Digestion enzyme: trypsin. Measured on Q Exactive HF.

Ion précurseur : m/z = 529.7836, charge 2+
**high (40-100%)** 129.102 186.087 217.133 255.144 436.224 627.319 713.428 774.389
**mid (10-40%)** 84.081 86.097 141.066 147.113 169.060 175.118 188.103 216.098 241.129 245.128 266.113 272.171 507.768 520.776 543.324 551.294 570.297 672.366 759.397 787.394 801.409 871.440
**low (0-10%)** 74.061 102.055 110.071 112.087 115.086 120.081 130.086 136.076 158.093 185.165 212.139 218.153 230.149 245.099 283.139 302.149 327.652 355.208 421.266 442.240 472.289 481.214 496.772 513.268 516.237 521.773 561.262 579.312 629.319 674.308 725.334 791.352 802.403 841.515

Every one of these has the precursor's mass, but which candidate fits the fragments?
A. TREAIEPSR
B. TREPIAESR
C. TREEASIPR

C, which is TREEASIPR. Matching the b and y ions to the spectrum gives 3 for A, 3 for B and 9 for C.

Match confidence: 99%
Assigned peaks: 175.118 (y1 +R); 272.171 (y2 +P); 472.289 (y4 +SI); 543.324 (y5 +A); 672.366 (y6 +E); 801.409 (y7 +E); 516.237 (b4); 674.308 (b6 +AS); 787.394 (b7 +I); 158.093 (y1-NH3); 255.144 (y2-NH3); 241.129 (b2-NH3); 74.061 (a1); 759.397 (a7); 520.776 (precursor-H2O^2+); 86.097 (immonium L/I); 102.055 (immonium E); 112.087 (immonium R-NH3)